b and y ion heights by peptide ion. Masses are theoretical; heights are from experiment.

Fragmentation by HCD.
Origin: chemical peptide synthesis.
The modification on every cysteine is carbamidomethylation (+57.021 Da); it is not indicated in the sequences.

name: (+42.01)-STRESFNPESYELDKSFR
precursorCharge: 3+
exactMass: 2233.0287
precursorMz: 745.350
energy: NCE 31
# peak_mz  rel_int  annotation
175.119  70  y_1
269.161  60  y_4++
322.187  30  y_2
326.674  20  y_5++
383.216  60  y_6++
387.199  40  b_3
409.219  150  y_3
432.696  50  b_7++
447.738  50  y_7++
481.222  50  b_8++
516.241  30  b_4
529.269  70  y_8++
537.314  280  y_4
545.744  20  b_9++
572.785  120  y_9++
589.260  30  b_10++
603.273  120  b_5
637.307  20  y_10++
652.341  250  y_5
685.833  240  y_11++
742.854  20  y_12++
750.342  310  b_6
765.425  300  y_6
864.385  1000  b_7
894.468  260  y_7
1057.531  170  y_8
1090.480  100  b_9
1144.563  370  y_9
1177.512  80  b_10
1273.606  50  y_10
1340.575  20  b_11
1370.659  70  y_11
1469.618  20  b_12
1697.729  10  b_14

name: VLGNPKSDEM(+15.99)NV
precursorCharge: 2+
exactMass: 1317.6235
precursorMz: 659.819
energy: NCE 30
# peak_mz  rel_int  annotation
118.086  40  y_1
213.160  1000  b_2
232.129  420  y_2
270.181  210  b_3
379.165  80  y_3
384.224  330  b_4
470.740  40  b_9++
544.258  250  b_10++
601.280  110  b_11++
609.372  20  b_6
610.285  30  y_11++
696.404  30  b_7
710.266  30  y_6
811.431  100  b_8
838.361  40  y_7
935.414  530  y_8
940.473  240  b_9
1049.457  50  y_9
1087.509  260  b_10
1106.478  560  y_10
1201.552  40  b_11
1219.562  50  y_11

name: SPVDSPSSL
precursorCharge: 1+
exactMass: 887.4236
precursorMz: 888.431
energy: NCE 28
# peak_mz  rel_int  annotation
185.092  190  b_2
219.134  40  y_2
284.160  130  b_3
306.166  40  y_3
399.187  310  b_4
403.219  1000  y_4
486.219  730  b_5
490.251  290  y_5
583.272  70  b_6
605.278  80  y_6
670.304  110  b_7
704.346  20  y_7
757.336  110  b_8
801.399  90  y_8

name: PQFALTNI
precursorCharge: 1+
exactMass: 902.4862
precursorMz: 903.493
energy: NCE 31
# peak_mz  rel_int  annotation
226.119  900  b_2
246.145  50  y_2
373.187  800  b_3
444.224  1000  b_4
557.308  340  b_5
658.356  110  b_6
678.382  40  y_6
772.399  90  b_7

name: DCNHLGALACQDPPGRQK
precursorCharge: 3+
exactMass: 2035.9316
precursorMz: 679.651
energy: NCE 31
# peak_mz  rel_int  annotation
276.065  30  b_2
293.177  70  y_5++
341.703  1000  y_6++
399.217  10  y_7++
441.200  30  b_8++
463.246  10  y_8++
476.719  40  b_9++
488.294  30  y_4
527.167  80  b_4
543.261  30  y_9++
556.734  10  b_10++
578.780  20  y_10++
585.347  230  y_5
640.251  90  b_5
678.277  10  b_12++
682.399  690  y_6
697.272  40  b_6
699.351  40  y_13++
755.893  30  y_14++
768.309  130  b_7
797.426  50  y_7
824.423  20  y_15++
881.393  150  b_8
925.485  30  y_8
952.431  160  b_9
1085.516  20  y_9
1112.461  30  b_10
1240.520  10  b_11
1355.547  110  b_12

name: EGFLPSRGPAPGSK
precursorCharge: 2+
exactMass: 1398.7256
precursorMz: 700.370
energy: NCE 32
# peak_mz  rel_int  annotation
147.113  60  y_1
187.071  150  b_2
234.145  80  y_2
291.166  40  y_3
334.140  480  b_3
388.219  510  y_4
447.224  30  b_4
459.256  10  y_5
477.262  350  y_10++
533.804  160  y_11++
607.338  30  y_12++
613.330  40  y_7
635.849  90  y_13++
769.432  20  y_8
787.410  30  b_7
844.431  30  b_8
856.464  60  y_9
953.516  1000  y_10
1012.521  360  b_10
1066.600  90  y_11
1166.595  40  b_12
1213.669  10  y_12
1253.627  40  b_13

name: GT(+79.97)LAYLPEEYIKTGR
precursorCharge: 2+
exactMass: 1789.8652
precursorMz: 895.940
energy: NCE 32
# peak_mz  rel_int  annotation
175.119  20  y_1
232.140  20  y_2
333.188  30  y_3
352.127  10  b_3
423.164  30  b_4
461.283  40  y_4
546.788  110  y_9++
574.367  30  y_5
603.330  40  y_10++
684.862  20  y_11++
720.380  20  y_12++
737.430  40  y_6
776.922  10  y_13++
866.473  40  y_7
995.516  30  y_8
1092.568  1000  y_9
1205.652  180  y_10
1368.716  120  y_11
1439.753  40  y_12

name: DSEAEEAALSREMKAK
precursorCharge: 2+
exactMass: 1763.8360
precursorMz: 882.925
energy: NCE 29
# peak_mz  rel_int  annotation
147.113  100  y_1
203.066  200  b_2
218.150  760  y_2
332.109  490  b_3
346.245  190  y_3
403.146  490  b_4
477.285  240  y_4
532.189  150  b_5
661.231  190  b_6
681.856  170  y_12++
717.375  260  y_13++
732.268  160  b_7
781.896  190  y_14++
803.305  220  b_8
809.872  810  b_15++
825.412  1000  y_15++
849.461  500  y_7
962.545  260  y_8
1033.582  620  y_9
1104.619  940  y_10
1233.662  420  y_11
1288.565  200  b_12
1362.705  210  y_12
1419.606  550  b_13
1547.701  220  b_14

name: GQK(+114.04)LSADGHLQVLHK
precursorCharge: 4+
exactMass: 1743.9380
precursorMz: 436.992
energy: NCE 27
# peak_mz  rel_int  annotation
147.113  180  y_1
186.087  240  b_2
214.616  180  b_3++
284.172  140  y_2
402.219  50  y_11+++
428.225  500  b_3
437.767  160  y_7++
466.277  250  y_8++
520.627  150  y_13+++
523.791  510  y_9++
559.309  530  y_10++
602.825  1000  y_11++
624.383  70  y_5
659.367  160  y_12++
737.467  150  y_6

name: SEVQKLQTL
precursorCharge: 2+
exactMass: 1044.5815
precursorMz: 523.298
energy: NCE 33
# peak_mz  rel_int  annotation
132.102  160  y_1
217.082  1000  b_2
233.150  310  y_2
316.150  110  b_3
343.198  90  b_6++
361.208  40  y_3
415.261  40  y_7++
444.209  40  b_4
457.751  20  b_8++
474.292  20  y_4
572.304  30  b_5
602.387  270  y_5
685.388  140  b_6
730.446  240  y_6
813.446  90  b_7
829.514  230  y_7
914.494  20  b_8

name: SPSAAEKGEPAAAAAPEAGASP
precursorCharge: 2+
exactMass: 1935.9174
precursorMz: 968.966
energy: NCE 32
# peak_mz  rel_int  annotation
116.071  270  y_1
185.092  150  b_2
203.103  410  y_2
272.124  50  b_3
331.161  20  y_4
343.161  80  b_4
402.198  80  y_5
414.198  160  b_5
531.241  30  y_6
543.241  200  b_6
548.767  230  b_12++
584.286  670  b_13++
619.804  560  b_14++
628.294  660  y_7
655.323  300  b_15++
671.336  140  b_7
699.331  130  y_8
728.357  100  b_8
768.370  80  b_17++
770.368  60  y_9
803.889  30  b_18++
832.400  70  b_19++
841.405  20  y_10
857.400  590  b_9
911.434  20  b_21++
912.442  30  y_11
954.453  40  b_10
983.479  30  y_12
1025.490  110  b_11
1080.532  60  y_13
1096.527  180  b_12
1167.564  210  b_13
1238.601  270  b_14
1309.638  1000  b_15
1394.691  10  y_16
1535.734  50  b_17
1606.771  20  b_18
1663.792  20  b_19
1734.829  30  b_20

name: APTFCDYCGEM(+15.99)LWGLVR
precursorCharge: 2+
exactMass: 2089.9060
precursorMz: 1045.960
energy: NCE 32
# peak_mz  rel_int  annotation
169.097  530  b_2
175.119  520  y_1
270.145  720  b_3
274.187  280  y_2
387.271  140  y_3
417.213  260  b_4
444.293  1000  y_4
577.244  130  b_5
630.372  590  y_5
692.271  270  b_6
743.456  270  y_6
837.857  20  y_13++
855.334  100  b_7
890.492  170  y_7
911.391  30  y_14++
1010.442  140  y_16++
1015.365  50  b_8
1019.534  70  y_8
1072.386  30  b_9
1076.556  470  y_9
1201.429  50  b_10
1236.586  410  y_10
1348.464  30  b_11
1399.650  250  y_11
1461.548  30  b_12
1514.677  280  y_12
1674.707  210  y_13
1821.776  70  y_14
1922.823  60  y_15